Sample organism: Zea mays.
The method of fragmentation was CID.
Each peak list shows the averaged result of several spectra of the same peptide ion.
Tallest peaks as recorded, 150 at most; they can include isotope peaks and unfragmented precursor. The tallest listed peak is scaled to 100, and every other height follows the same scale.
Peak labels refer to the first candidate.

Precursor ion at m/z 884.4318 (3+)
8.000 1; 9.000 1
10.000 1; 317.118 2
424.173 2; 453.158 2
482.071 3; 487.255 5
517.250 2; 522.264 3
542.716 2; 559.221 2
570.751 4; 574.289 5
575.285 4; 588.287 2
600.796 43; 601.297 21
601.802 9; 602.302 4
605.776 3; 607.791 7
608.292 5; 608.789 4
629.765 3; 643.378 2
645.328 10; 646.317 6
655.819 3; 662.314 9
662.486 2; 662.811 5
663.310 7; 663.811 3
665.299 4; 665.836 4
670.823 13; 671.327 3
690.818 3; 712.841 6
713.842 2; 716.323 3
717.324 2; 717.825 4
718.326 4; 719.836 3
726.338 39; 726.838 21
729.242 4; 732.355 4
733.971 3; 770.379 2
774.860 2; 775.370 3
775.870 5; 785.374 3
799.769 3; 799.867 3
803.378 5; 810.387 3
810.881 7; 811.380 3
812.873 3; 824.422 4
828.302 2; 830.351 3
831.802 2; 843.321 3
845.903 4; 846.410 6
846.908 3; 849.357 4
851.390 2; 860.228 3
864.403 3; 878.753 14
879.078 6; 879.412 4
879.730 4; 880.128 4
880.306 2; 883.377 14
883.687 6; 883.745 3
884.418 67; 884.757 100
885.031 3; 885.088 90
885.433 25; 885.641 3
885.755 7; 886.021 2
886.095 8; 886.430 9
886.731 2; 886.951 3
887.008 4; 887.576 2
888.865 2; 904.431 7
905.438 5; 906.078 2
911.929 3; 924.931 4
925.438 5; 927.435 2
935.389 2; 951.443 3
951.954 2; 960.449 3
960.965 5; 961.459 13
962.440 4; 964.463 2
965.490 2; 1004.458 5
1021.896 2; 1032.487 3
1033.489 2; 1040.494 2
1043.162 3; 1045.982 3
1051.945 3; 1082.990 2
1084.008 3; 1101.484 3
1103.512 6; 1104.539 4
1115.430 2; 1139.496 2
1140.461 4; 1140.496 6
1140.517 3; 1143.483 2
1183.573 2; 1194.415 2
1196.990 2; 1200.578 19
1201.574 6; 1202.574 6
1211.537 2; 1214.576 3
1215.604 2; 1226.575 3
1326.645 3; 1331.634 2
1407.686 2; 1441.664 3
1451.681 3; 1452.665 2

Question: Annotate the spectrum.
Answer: y5 (487.255), y6 +S (574.289), y7 +A (645.328), y8 +S (732.355), y9 +A (803.378), y10 +T (904.431), y11 +G (961.459), y12 +A (1032.487), y13 +A (1103.512), y14 +P (1200.578), y14^2+ (600.796), b10 (1139.496), b11^2+ +A (605.776), b12^2+ +L (662.314), b13 +Q (1451.681), b13^2+ (726.338), b14^2+ +P (774.860), b15^2+ +A (810.387), b16^2+ +A (845.903), b18^2+ +GT (924.931), b19^2+ +A (960.449), b22^2+ +SAS (1082.990), y9-H2O (785.374), y14-NH3 (1183.573), y15-H2O^2+ (655.819), y16-NH3^2+ (712.841), b13-NH3^2+ (717.825), b19-H2O^2+ (951.443), precursor-NH3^3+ (878.753), precursor^3+ (884.418), y14^2+ iso1 (601.297), y14^2+ iso2 (601.802), y14^2+ iso3 (602.302), b12^2+ iso1 (662.811), b12^2+ iso2 (663.310), b12^2+ iso3 (663.811), b13-NH3^2+ iso1 (718.326), b13^2+ iso1 (726.838), b14^2+ iso1 (775.370), b14^2+ iso2 (775.870), b16^2+ iso1 (846.410), b16^2+ iso2 (846.908), precursor-NH3^3+ iso1 (879.078), precursor-NH3^3+ iso2 (879.412), precursor^3+ iso1 (884.757), precursor^3+ iso2 (885.088), precursor^3+ iso3 (885.433), y10 iso1 (905.438), b18^2+ iso1 (925.438), b19-H2O^2+ iso1 (951.954), b19^2+ iso1 (960.965), y12 iso1 (1033.489), y14 iso1 (1201.574), y14 iso2 (1202.574), b13 iso1 (1452.665)

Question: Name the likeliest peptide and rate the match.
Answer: PESWRPAEADALQPAAGTASASGPSAR
Confidence in the match: near certain, 99%

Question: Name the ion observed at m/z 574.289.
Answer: The signal at m/z 574.289 corresponds to y6, namely the last 6 residues (SGPSAR), charge 1+.